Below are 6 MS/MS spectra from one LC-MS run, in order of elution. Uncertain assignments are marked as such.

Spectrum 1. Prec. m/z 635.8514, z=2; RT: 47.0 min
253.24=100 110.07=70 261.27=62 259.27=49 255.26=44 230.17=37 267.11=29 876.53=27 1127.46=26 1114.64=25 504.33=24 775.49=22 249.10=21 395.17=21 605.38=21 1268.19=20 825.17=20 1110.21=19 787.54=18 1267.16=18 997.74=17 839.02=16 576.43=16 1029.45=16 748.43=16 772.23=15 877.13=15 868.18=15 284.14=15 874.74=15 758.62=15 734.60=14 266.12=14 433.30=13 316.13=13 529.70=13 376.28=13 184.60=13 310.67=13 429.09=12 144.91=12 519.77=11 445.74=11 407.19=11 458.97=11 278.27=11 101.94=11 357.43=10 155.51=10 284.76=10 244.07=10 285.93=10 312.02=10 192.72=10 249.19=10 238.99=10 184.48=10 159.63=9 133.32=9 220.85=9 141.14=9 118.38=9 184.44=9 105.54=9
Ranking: {"[Acetyl]-SHQTGITAGK[TMT6plex]": "confident"}
PTMs: acetylation on the N-terminus and a TMT 6/10/11-plex tag on K10 | Residues the ladder does not order: S1-H2, G5-I6
Assigned peaks:
110.07: imm H
230.17: cleaved tag
249.10: b2-H2O
267.11: b2
376.28: y1
395.17: b3
433.30: y2
504.33: y3
605.38: y4
775.49: y6
876.53: y7

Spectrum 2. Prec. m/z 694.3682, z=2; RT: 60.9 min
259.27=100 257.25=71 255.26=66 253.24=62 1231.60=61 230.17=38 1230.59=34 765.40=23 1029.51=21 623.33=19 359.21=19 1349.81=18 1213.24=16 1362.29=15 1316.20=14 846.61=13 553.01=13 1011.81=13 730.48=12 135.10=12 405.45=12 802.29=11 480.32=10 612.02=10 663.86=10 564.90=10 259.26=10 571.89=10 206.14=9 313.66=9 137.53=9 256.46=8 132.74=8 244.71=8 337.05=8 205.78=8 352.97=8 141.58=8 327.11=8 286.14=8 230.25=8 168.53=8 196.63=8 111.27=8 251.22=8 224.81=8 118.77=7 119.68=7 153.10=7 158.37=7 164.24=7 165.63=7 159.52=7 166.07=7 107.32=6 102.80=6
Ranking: {"[TMT6plex]-EYTAAC[Carbamidomethyl]SK[TMT6plex]": "probable"}
PTMs: a TMT 6/10/11-plex tag on the N-terminus, carbamidomethylation on C6 and a TMT 6/10/11-plex tag on K8 | Residues the ladder does not order: Y2-T3, C6-K8
Assigned peaks:
230.17: cleaved tag
359.21: b1
623.33: b3
765.40: b5
1029.51: y7

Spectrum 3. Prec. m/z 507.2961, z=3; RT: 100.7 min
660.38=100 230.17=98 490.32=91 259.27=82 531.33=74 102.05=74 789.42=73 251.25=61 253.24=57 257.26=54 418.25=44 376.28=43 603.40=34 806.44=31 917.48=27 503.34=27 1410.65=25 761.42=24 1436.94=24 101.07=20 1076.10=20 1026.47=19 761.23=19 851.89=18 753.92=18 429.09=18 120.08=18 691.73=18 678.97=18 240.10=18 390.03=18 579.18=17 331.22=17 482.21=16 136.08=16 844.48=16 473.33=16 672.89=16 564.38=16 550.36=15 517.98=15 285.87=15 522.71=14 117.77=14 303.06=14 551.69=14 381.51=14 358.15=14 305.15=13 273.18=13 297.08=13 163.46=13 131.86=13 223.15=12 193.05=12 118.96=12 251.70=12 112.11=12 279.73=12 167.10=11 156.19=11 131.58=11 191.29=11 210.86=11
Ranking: {"[TMT6plex]-TSLEEQLNK[TMT6plex]": "confident"}
PTMs: a TMT 6/10/11-plex tag on the N-terminus and a TMT 6/10/11-plex tag on K9 | Residues the ladder does not order: none
Assigned peaks:
101.07: imm Q
102.05: imm E
230.17: cleaved tag
331.22: b1
376.28: y1
418.25: b2
490.32: y2
503.34: a3
531.33: b3
603.40: y3
660.38: b4
761.42: a5
789.42: b5
917.48: b6

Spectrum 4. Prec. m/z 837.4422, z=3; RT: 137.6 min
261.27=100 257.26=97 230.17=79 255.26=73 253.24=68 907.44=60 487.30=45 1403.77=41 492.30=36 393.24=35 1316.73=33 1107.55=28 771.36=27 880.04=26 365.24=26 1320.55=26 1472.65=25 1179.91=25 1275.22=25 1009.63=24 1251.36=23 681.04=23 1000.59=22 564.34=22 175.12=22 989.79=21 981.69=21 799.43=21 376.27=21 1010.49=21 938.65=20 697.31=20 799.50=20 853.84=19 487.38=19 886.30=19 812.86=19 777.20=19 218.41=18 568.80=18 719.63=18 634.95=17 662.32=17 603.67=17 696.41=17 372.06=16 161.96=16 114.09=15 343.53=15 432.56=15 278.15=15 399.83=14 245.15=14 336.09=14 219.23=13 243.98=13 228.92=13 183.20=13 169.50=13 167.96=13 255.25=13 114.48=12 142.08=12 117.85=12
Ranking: {"[TMT6plex]-YVANDDTVSEDLK[TMT6plex]DQLAR": "probable"}
PTMs: a TMT 6/10/11-plex tag on the N-terminus and a TMT 6/10/11-plex tag on K13 | Residues the ladder does not order: A3-D6, T7-V8, E10-D14, Q15-A17
Assigned peaks:
175.12: y1
230.17: cleaved tag
365.24: a1
393.24: b1
487.30: y4
492.30: b2
907.44: b6
1107.55: b8
1316.73: y9
1403.77: y10

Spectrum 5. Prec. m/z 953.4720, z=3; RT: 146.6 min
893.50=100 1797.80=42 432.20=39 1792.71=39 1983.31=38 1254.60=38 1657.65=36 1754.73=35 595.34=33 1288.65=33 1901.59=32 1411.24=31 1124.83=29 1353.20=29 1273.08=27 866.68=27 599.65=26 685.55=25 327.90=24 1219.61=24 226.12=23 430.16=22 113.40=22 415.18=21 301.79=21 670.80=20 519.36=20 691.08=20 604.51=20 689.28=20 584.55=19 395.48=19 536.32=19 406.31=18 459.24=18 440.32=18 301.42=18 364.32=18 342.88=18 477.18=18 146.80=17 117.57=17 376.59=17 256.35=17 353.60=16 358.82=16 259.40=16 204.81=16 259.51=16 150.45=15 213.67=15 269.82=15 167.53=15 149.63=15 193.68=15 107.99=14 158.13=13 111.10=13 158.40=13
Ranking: {"[TMT6plex]-HVEIGQPAGLDEEFGEQVYVPC[Carbamidomethyl]R": "possible"}
Assigned peaks:
415.18: y3-NH3
432.20: y3
595.34: b3
893.50: b6
1254.60: y10
1797.80: y15

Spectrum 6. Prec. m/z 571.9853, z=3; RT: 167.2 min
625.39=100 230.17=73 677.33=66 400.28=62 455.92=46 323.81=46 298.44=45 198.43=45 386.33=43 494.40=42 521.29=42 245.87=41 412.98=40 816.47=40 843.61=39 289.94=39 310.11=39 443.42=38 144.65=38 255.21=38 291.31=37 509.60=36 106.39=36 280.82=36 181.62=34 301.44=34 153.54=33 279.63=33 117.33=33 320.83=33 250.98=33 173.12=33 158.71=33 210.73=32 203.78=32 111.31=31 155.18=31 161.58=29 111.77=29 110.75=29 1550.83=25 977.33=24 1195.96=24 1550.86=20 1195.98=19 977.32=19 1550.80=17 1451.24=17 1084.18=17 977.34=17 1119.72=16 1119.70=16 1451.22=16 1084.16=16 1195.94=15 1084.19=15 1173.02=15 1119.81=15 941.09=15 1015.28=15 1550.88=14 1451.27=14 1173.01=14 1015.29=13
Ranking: {"[TMT6plex]-GLPAGLAEVEMIER": "possible"}
Assigned peaks:
230.17: cleaved tag
400.28: b2
625.39: b5
677.33: y5

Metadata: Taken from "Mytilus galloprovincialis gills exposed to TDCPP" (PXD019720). The analysed material came from Mytilus galloprovincialis. Conditions of this sample: run type: fraction series; material: gills; mixed conditions: control, solvent control (acetone) and TDCPP 10 µg/L at 7 and 28 days; extract: high pH reversed-phase peptide fraction; fraction: fraction 3. Protease used: trypsin. Instrument = LTQ Orbitrap Elite.